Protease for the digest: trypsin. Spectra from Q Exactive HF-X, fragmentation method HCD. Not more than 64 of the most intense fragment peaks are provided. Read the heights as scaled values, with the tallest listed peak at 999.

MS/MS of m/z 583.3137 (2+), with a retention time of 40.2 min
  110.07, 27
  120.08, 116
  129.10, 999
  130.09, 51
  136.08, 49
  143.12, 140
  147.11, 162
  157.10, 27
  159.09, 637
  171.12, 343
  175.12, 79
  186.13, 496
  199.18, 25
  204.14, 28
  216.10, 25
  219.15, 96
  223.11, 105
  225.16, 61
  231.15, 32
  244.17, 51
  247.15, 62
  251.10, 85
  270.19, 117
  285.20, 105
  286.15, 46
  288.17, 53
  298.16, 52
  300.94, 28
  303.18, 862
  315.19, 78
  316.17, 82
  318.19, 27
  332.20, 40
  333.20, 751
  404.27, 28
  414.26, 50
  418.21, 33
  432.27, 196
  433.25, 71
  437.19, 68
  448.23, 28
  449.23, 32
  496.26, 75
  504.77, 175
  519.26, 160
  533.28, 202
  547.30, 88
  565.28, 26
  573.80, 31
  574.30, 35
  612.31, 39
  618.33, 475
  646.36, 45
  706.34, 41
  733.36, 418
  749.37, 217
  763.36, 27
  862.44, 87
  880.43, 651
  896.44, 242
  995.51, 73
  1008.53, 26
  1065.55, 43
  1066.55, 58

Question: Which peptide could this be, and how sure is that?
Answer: VAVFMGQTGAGK (almost certain, 99%)

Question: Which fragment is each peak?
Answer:
147.11 → y1 +K
204.14 → y2 +G
332.20 → y4 +GA
618.33 → y7 +GQT
749.37 → y8 +M
896.44 → y9 +F
995.51 → y10 +V
1066.55 → y11 +A
171.12 → b2 +VA
270.19 → b3 +V
129.10 → y1-H2O
130.09 → y1-NH3
186.13 → y2-H2O
143.12 → a2
318.19 → int AVF
449.23 → int AVFM
120.08 → immonium F